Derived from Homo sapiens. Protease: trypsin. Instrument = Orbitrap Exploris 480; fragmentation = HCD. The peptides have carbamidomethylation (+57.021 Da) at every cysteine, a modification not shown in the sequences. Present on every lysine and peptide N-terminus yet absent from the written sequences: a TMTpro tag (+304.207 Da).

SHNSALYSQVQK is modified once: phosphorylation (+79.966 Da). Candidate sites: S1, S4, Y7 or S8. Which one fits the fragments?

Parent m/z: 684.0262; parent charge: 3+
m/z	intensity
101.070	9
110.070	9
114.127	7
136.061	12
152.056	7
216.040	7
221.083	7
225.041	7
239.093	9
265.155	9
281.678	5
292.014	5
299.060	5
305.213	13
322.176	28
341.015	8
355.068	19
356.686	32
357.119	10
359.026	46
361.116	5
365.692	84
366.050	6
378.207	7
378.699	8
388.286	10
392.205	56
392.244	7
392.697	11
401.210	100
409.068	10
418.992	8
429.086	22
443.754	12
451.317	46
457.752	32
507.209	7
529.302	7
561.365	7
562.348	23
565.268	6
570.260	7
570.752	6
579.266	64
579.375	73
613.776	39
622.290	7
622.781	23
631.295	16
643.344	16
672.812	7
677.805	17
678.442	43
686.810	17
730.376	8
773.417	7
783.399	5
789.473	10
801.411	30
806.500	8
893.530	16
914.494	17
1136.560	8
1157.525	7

site: Y7 | peptide: SHNSALY[Phospho]SQVQK. Ion evidence (b7^2 at 579.266, y5 at 893.530 and b7 at 1157.525) fits Y7, not S8. It is Y7, and not S4, that fits b4^2 at 365.692, b5^2 at 401.210 and b6^2 at 457.752. Y7, not S1, is consistent with b4^2 at 365.692, b5^2 at 401.210 and b6^2 at 457.752.

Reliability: very high
Peak assignments:
ion	m/z
imm. Q	101.070
imm. H	110.070
imm. Y(ph)	216.040
b2^2	265.155
y2-NH3^2	281.678
cleaved tag	305.213
b3^2	322.176
b4-H2O^2	356.686
internal LY[Phospho]	357.119
b4^2	365.692
b5-H2O^2	392.205
b1	392.244
b5-NH3^2	392.697
b5^2	401.210
y1	451.317
b6^2	457.752
b2	529.302
y2-H2O	561.365
y2-NH3	562.348
b7-H2O^2	570.260
b7-NH3^2	570.752
b7^2	579.266
y2	579.375
b8-H2O^2	613.776
b8^2	622.781
b3	643.344
b9-H2O^2	677.805
y3	678.442
b9^2	686.810
b4	730.376
a5	773.417
b5-H2O	783.399
y4-NH3	789.473
b5	801.411
y4	806.500
y5	893.530
b6	914.494
y6	1136.560
b7	1157.525